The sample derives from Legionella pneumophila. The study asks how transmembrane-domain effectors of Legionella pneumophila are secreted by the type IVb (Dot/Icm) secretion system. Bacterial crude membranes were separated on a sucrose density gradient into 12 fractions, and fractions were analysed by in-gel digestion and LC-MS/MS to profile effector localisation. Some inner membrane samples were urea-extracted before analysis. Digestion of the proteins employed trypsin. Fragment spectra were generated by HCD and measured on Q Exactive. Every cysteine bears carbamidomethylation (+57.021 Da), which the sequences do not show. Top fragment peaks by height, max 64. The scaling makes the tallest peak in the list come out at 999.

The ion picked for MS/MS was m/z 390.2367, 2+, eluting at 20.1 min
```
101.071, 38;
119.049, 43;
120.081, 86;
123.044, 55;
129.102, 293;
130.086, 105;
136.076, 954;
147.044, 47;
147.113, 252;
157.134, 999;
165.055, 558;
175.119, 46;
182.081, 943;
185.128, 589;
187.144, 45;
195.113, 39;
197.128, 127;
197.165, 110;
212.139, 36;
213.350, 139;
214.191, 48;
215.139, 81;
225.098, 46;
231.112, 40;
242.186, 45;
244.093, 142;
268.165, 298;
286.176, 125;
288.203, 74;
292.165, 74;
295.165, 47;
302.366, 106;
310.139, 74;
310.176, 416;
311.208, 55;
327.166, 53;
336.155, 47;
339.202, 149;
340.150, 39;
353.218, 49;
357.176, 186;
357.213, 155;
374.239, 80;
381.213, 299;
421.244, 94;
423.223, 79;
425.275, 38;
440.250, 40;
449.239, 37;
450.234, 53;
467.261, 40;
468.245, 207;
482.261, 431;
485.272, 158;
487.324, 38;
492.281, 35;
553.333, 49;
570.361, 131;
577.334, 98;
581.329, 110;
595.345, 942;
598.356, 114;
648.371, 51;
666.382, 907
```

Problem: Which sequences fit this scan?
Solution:
1. LALTAYK (near certain)

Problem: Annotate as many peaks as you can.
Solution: y1 (147.113), y2 (310.176), y3 (381.213), y4 (482.261), y5 (595.345), y6 (666.382), b2 (185.128), y1-18 (129.102), y1-17 (130.086), y2-18 (292.165), y5-18 (577.334), y6-18 (648.371), a2 (157.134), int. LT-28 (187.144), int. LT-18 (197.128), int. LT (215.139), int. ALT-18 (268.165), int. ALT (286.176), int. TAY (336.155), int. ALTA (357.213), int. LTAY (449.239), immonium Y (136.076)